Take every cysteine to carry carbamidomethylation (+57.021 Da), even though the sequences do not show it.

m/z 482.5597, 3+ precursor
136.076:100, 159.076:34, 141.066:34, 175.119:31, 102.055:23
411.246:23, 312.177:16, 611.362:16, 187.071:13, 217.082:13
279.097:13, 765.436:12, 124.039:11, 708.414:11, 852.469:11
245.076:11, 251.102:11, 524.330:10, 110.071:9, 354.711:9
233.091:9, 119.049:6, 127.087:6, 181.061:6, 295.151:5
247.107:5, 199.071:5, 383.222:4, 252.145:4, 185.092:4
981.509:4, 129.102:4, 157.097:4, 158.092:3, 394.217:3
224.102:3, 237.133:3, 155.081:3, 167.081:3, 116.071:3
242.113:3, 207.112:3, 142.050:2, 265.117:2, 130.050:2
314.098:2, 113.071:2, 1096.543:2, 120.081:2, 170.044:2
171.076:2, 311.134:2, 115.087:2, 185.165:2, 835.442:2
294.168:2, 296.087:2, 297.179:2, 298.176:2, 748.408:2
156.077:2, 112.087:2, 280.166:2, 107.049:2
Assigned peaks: 175.119 is y1+, 312.177 is y2+, 411.246 is y3+, 524.330 is y4+, 611.362 is y5+, 708.414 is y6+, 354.711 is y6++, 765.436 is y7+, 383.222 is y7++, 852.469 is y8+, 981.509 is y9+, 1096.543 is y10+, 187.071 is b2+, 158.092 is y1-NH3+, 294.168 is y2-H2O+, 295.151 is y2-NH3+, 394.217 is y3-NH3+, 297.179 is y5-H2O++, 748.408 is y7-NH3+, 835.442 is y8-NH3+, 159.076 is a2+, 127.087 is int. GP-CO, 155.081 is int. GP, 157.097 is int. PS-CO, 167.081 is int. PS-H2O, 185.092 is int. PS, 199.071 is int. ES-H2O, 217.082 is int. ES, 224.102 is int. SGP-H2O, 237.133 is int. VH, 242.113 is int. SGP, 245.076 is int. DE, 251.102 is int. YD-CO, 279.097 is int. YD, 280.166 is int. PSI-H2O, 298.176 is int. PSI, 102.055 is imm. E, 110.071 is imm. H, 112.087 is imm. R-NH3, 136.076 is imm. Y
ID: GEYDESGPSIVHR (prob. 99%)
Elemental formula: C61H92N18O23
Monoisotopic mass: 1444.6583 Da
Precursor mass error: -0.7 ppm
Share of listed intensity explained: 79%
Bonds covered: 11 of 12
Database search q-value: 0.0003

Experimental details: Peptides were produced with trypsin as the protease. Spectra were acquired by HCD fragmentation.